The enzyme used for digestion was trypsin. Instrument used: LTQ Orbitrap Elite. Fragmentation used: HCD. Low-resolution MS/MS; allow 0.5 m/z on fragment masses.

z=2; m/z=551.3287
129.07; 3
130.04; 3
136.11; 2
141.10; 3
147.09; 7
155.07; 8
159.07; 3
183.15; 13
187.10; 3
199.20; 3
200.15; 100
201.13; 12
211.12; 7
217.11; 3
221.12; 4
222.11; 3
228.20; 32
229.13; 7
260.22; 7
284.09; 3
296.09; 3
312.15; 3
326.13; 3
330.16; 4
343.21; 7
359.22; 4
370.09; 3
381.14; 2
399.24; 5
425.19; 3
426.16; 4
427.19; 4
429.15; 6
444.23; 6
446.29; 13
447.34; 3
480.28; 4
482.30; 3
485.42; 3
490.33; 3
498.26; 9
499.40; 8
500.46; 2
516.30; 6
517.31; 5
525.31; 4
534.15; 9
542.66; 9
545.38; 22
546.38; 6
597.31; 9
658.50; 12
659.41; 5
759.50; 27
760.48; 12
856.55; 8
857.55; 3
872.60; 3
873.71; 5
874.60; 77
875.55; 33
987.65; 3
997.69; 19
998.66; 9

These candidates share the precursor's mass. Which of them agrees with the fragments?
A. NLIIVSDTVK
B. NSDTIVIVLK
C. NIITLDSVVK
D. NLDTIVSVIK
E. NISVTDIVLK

Choice D, NLDTIVSVIK.

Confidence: almost certain, 99%
Fragment ions: 129.07 y1-H2O, 130.04 y1-NH3, 147.09 y1, 200.15 a2, 211.12 b2-NH3, 228.20 b2, 260.22 y2, 326.13 b3-NH3, 343.21 b3, 359.22 y3, 426.16 b4-H2O, 427.19 b4-NH3, 444.23 b4, 446.29 y4, 447.34 y4 iso1, 542.66 precursor-H2O²⁺, 545.38 y5, 546.38 y5 iso1, 658.50 y6, 659.41 y6 iso1, 759.50 y7, 760.48 y7 iso1, 856.55 y8-H2O, 874.60 y8, 875.55 y8 iso1, 987.65 y9